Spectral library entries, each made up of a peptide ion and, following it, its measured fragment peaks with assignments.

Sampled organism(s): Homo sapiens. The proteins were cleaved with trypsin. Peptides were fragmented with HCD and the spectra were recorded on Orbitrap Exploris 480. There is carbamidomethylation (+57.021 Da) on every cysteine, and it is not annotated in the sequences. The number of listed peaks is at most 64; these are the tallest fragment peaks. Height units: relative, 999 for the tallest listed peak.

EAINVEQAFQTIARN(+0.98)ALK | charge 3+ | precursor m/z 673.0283
120.081 127 immonium F
129.102 78 y1-H2O
132.081 67
133.076 136
136.076 64
143.118 66
147.113 50 y1
171.113 38
173.092 68 a2
175.119 33
183.077 45 b2-H2O
186.124 57
189.102 39
201.087 102 b2
201.123 43
214.119 38
227.296 999
228.134 38
238.533 30
242.149 31
245.165 70
268.165 36
273.159 34
331.112 70
331.234 63 y3
359.209 31
365.237 36
373.197 35
388.187 39
403.925 33
407.742 38
410.204 41 b4-H2O
434.609 35
468.317 33
521.275 32
581.833 76 y10 2+
617.350 41 y11 2+
635.397 31
635.940 35
638.366 33
645.374 31
668.175 48
681.380 120 y12 2+
713.428 74
737.395 45 y13-NH3 2+
739.243 36
745.901 258 y13 2+
760.430 60
795.435 149 y14 2+
814.476 98
815.481 118
843.941 45
852.455 175 y15 2+
871.973 53
887.532 40 y8
900.485 37 y16-NH3 2+
908.998 43 y16 2+
909.501 56 y16 2+ 13C
928.471 36
952.008 50
1014.596 41
1015.595 121 y9
1162.654 38 y10
1174.532 59
Probability correct: 0.95

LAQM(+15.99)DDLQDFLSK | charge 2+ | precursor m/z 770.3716
120.081 64 immonium F
129.102 82 y1-H2O
133.065 59
136.675 49
143.118 44
147.113 108 y1
157.134 61 a2
195.077 65
227.293 999
227.301 271
234.145 51 y2
272.172 97
313.187 117 b3
331.717 59
347.228 80 y3
489.128 80
609.326 54 y5
648.190 67
669.306 169 y11-H2O 2+
678.311 148 y11 2+
737.380 58 y6
738.874 86
748.843 52
837.107 53
850.468 86 y7
888.374 53
891.400 58
941.457 68
1080.520 198 y9
1128.827 55
1163.564 73 y10-CH4SO
Probability correct: 0.99

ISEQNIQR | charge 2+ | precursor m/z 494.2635
129.102 108
133.766 35
137.366 37
147.113 57
157.134 48
175.119 80 y1
189.944 38
201.123 67 b2
210.958 37
212.711 35
213.669 35
213.786 35
215.139 44
217.082 40
227.289 40
227.296 999
292.904 37
303.178 48 y2
416.262 44 y3
428.216 39
435.446 41
461.304 40
501.294 39
530.305 54 y4
571.271 49
574.266 38
658.363 122 y5
744.363 42
787.405 188 y6
874.436 334 y7
943.930 40
1156.952 46
1168.207 42
Probability correct: 0.99